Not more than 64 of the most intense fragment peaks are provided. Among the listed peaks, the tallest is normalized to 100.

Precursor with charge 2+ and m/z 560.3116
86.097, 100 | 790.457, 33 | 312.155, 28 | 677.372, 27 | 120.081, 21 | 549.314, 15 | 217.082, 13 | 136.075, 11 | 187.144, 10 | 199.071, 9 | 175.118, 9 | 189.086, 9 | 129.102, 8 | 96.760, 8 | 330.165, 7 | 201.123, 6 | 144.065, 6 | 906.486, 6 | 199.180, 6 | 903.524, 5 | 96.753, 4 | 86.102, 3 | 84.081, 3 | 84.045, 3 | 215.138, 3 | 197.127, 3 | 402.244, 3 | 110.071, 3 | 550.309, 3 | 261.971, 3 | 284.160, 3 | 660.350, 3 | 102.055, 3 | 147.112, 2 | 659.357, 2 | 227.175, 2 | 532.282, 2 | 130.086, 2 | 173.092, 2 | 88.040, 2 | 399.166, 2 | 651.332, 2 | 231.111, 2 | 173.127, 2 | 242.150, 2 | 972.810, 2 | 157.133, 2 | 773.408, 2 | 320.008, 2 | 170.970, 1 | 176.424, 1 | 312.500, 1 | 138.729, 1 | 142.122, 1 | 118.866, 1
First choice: DTILQFNLR
Est. probability: 0.99
Modifications: none
Molecular formula: C50H82N14O15
Calculated mass: 1118.6084 Da
Matched intensity: 75%
Bonds covered: 6 of 8
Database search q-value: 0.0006
Precursor neutral mass: 1118.609 Da
Fragment annotation:
* 84.045 = imm Q-NH3
* 86.097 = imm L/I
* 88.040 = a1
* 120.081 = imm F
* 175.118 = y1
* 187.144 = int TI-CO
* 189.086 = a2
* 197.127 = int TI-H2O
* 199.071 = b2-H2O
* 199.180 = int IL-CO
* 215.138 = int TI
* 217.082 = b2
* 227.175 = int IL
* 242.150 = int LQ
* 312.155 = b3-H2O
* 330.165 = b3
* 402.244 = y3
* 532.282 = y4-NH3
* 549.314 = y4
* 660.350 = y5-NH3
* 677.372 = y5
* 790.457 = y6

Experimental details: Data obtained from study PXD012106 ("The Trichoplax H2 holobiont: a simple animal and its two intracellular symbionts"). Sample source (organism): Trichoplax sp. H2. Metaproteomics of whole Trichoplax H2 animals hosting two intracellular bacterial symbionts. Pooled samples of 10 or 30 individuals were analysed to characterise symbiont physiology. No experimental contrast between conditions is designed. The sample: material: whole animals. Digest: trypsin. Fragmentation by HCD; spectra measured on Q Exactive.